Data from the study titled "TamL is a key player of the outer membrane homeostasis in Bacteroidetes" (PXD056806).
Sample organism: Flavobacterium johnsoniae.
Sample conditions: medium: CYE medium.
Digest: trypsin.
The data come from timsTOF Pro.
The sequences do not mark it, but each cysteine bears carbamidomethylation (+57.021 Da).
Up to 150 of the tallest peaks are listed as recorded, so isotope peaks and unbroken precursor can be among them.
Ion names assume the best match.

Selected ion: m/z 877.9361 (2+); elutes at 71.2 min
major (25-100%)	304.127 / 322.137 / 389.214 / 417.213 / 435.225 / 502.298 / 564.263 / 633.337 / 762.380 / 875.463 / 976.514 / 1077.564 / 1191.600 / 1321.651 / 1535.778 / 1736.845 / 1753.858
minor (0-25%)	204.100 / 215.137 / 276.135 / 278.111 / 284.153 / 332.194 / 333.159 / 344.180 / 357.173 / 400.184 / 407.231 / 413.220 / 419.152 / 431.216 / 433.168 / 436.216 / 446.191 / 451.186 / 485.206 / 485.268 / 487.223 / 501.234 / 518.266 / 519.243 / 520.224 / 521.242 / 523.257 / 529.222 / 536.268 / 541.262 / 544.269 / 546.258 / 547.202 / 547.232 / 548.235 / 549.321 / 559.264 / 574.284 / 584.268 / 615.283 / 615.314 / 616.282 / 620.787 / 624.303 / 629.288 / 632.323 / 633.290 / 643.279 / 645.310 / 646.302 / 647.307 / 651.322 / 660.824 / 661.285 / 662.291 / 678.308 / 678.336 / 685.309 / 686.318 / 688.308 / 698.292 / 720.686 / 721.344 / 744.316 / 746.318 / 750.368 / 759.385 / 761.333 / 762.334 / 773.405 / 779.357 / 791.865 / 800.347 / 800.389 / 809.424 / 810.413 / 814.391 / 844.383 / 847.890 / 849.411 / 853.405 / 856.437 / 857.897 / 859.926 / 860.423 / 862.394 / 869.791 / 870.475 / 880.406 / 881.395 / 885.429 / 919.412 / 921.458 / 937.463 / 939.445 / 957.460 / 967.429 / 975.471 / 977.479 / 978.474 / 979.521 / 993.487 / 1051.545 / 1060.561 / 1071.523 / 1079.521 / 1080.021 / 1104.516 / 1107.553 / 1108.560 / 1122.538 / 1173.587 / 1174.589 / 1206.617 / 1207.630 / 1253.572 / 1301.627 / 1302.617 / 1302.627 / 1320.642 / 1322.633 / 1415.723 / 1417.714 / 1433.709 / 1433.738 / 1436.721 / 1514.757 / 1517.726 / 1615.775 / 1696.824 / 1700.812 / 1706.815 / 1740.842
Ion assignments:
y3	332.19
y4	389.21
y5	502.30
y6	633.34
y7	762.38
y8	875.46
y9	976.51
y10	1077.56
y11	1191.60
y12	1320.64
y12++	660.82
y13	1433.74
y15++	849.41
b3	322.14
b4	435.23
b5	564.26
b6	678.31
b7	779.36
b8	880.41
b9	993.49
b10	1122.54
b11	1253.57
y5-NH3	485.27
y11-H2O	1173.59
y13-H2O	1415.72
y14-NH3++	759.39
b3-H2O	304.13
b4-H2O	417.21
b5-H2O	546.26
b6-NH3	661.29
b8-H2O	862.39
b9-H2O	975.47
b10-H2O	1104.52
a4	407.23
a5	536.27
internal-TL	215.14
internal-TLE	344.18
internal-LEN	357.17
b6-NH3 isotope	662.29
y11-H2O isotope	1174.59
y12 isotope	1321.65
Likeliest peptide: GYTLENTTIEMLGNAK (confidence 99%)
Modifications: none; Calculated monoisotopic mass: 1753.8557 Da; Precursor error: +1.1 ppm; Explained intensity: 53%; Backbone bonds with an ion: 12 of 15; Species: Flavobacterium johnsoniae; Precursor neutral mass: 1753.858 Da
Another precursor seems to contribute: TNTTEVGLEMQFLNR (2+), giving b5 547.23, b6 646.30, y9 1107.55, y12 1436.72